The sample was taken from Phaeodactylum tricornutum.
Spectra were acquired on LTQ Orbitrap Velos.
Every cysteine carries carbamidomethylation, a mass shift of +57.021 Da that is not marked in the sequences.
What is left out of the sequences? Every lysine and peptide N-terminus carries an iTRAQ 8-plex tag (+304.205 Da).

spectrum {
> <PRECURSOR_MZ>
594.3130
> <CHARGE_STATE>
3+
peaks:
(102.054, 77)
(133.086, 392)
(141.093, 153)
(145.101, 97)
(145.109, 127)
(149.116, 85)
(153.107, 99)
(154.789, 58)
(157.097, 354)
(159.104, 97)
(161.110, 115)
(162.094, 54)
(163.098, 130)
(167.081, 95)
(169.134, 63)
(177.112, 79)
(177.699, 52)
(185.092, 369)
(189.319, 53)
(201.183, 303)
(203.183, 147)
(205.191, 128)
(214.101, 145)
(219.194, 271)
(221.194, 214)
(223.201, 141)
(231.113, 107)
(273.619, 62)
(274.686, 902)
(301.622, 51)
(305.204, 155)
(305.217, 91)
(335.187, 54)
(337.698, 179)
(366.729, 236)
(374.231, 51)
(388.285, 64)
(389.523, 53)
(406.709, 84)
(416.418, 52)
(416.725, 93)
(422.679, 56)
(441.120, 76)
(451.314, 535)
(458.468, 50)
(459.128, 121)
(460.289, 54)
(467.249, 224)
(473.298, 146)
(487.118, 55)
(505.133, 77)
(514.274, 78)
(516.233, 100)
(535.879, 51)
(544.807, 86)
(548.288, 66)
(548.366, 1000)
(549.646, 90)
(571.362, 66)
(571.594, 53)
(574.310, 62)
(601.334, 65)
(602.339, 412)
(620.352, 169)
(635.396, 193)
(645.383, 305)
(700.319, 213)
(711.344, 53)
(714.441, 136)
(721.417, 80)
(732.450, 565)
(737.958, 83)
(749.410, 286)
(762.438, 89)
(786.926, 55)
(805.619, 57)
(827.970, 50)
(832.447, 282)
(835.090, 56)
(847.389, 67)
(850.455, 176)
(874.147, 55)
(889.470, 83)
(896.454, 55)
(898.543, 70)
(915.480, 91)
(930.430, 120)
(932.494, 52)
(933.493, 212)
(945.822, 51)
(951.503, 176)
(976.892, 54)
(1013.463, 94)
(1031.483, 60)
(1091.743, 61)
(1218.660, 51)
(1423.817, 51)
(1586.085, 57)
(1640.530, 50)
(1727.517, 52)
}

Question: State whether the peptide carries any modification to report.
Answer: Yes: phosphorylation on S1.

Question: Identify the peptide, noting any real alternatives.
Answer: S(ph)VEFTTPSPK
ID confidence: confident
Competing matches: n/a

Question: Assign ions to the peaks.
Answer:
451.314	y1 +K
548.366	y2 +P
274.686	y2++
635.396	y3 +S
732.450	y4 +P
366.729	y4++
700.319	b3 +S(ph)VE
847.389	b4 +F
714.441	y4-H2O
473.298	b2-H3PO4
602.339	b3-H3PO4
749.410	b4-H3PO4
850.455	b5-H3PO4
930.430	b5-H2O
951.503	b6-H3PO4
102.054	imm(E)

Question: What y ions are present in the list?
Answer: y1, y2, y3 and y4.

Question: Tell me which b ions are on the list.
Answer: b3 and b4.